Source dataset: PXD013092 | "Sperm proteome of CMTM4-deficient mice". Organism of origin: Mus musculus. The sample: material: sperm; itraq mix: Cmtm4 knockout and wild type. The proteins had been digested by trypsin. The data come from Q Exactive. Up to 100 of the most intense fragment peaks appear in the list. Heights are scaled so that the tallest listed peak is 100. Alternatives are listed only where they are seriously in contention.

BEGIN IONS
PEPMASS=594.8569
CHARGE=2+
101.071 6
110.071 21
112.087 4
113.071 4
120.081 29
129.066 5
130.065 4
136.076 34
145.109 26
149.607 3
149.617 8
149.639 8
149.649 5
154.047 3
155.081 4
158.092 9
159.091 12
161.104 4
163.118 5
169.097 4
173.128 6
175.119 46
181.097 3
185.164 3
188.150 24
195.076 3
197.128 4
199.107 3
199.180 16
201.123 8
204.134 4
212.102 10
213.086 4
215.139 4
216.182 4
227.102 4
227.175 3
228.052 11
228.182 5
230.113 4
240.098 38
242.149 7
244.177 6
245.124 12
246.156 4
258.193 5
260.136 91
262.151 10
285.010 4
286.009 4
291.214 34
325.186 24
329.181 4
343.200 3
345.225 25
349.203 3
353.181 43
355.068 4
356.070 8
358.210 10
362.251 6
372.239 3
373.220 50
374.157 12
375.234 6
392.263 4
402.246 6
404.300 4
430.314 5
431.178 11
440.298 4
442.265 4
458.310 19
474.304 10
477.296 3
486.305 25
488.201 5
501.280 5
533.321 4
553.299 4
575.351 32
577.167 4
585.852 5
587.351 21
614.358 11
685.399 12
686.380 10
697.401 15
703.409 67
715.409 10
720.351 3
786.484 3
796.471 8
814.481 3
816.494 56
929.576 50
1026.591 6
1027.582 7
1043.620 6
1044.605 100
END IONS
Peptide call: (itraq4)-DIIQTVLSR
Estimated confidence: very strong, 99%
Runners-up: none
Calculated monoisotopic mass: 1187.6996 Da
Mass error: -0.3 ppm
Intensity explained: 52%
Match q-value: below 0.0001
From protein: AP-1 complex subunit sigma-3 (Ap1s3, Q7TN05)
Precursor neutral mass: 1187.699 Da
Residues whose order the peaks leave open: none
Matched peaks:
260.136,b1
703.409,y6
816.494,y7
373.220,b2
929.576,y8
175.119,y1
575.351,y5
145.109,intact tag
486.305,b3
345.225,a2
458.310,a3
199.180,int II-CO
697.401,b5-H2O
245.124,y2-NH3
685.399,y6-H2O
614.358,b4
358.210,y3-NH3
262.151,y2
686.380,y6-NH3
715.409,b5
474.304,y4
212.102,int QT-H2O
158.092,y1-NH3
201.123,int TV
796.471,b6-H2O
242.149,int IQ
375.234,y3
101.071,Q immonium
173.128,int TV-CO
585.852,p-H2O^2
329.181,int QTV
230.113,int QT
442.265,int IQTV
112.087,R-NH3 immonium
814.481,b6
343.200,y6-H2O^2
786.484,a6
227.175,int II